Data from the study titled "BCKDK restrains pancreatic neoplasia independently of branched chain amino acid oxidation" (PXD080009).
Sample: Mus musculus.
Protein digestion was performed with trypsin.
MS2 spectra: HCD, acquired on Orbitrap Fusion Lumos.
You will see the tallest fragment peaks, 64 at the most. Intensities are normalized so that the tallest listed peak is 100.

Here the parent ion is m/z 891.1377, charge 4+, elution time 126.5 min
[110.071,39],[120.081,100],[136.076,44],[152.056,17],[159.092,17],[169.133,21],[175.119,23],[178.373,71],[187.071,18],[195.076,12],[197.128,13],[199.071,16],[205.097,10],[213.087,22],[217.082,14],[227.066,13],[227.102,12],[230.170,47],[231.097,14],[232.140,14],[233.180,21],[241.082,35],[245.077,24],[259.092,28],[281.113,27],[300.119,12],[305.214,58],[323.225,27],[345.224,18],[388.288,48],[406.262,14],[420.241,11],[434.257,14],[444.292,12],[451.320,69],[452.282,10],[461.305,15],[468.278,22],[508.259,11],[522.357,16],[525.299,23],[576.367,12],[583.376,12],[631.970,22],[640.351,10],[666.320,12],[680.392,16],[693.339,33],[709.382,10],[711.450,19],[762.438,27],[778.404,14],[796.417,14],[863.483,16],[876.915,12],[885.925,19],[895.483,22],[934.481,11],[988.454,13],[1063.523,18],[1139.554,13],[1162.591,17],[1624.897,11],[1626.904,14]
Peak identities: 175.119 (y1 +R) | 232.140 (y2 +G) | 345.224 (y3 +L) | 444.292 (y4 +V) | 711.450 (y7 +GPI) | 406.262 (b1 +[TMTpro]-T) | 576.367 (b3 +IG) | 934.481 (b6 +END) | 1063.523 (b7 +E) | 1162.591 (b8 +V) | 305.214 (intact tag)
Hits:
* [TMTpro]-TIGENDEVPVEPES[Phospho]DS[Phospho]GDEEEEGPIVLGR	0.90
Cleavages seen: 10 of 28